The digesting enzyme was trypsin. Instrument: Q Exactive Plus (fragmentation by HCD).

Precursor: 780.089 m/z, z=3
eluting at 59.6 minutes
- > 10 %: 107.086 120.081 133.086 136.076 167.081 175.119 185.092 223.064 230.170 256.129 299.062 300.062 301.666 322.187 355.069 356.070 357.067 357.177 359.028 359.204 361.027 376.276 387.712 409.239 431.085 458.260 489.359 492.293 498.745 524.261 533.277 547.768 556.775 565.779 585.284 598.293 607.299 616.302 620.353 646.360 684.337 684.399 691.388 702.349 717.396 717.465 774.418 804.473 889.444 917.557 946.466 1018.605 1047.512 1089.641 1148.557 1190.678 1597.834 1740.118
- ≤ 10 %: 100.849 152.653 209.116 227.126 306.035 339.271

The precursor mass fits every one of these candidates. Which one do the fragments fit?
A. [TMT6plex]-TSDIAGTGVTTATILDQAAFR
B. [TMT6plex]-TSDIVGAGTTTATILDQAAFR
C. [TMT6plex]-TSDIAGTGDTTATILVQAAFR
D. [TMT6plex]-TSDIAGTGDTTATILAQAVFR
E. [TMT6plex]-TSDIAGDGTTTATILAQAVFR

Option E, [TMT6plex]-TSDIAGDGTTTATILAQAVFR.

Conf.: 99%
What each peak is:
  120.081 immonium F
  175.119 y1+
  230.170 intact tag
  322.187 y2+
  357.177 internal DIAG
  492.293 y4+
  533.277 b3+
  620.353 y5+
  646.360 b4+
  691.388 y6+
  717.396 b5+
  774.418 b6+
  804.473 y7+
  889.444 b7+
  917.557 y8+
  946.466 b8+
  1018.605 y9+
  1047.512 b9+
  1089.641 y10+
  1148.557 b10+
  1190.678 y11+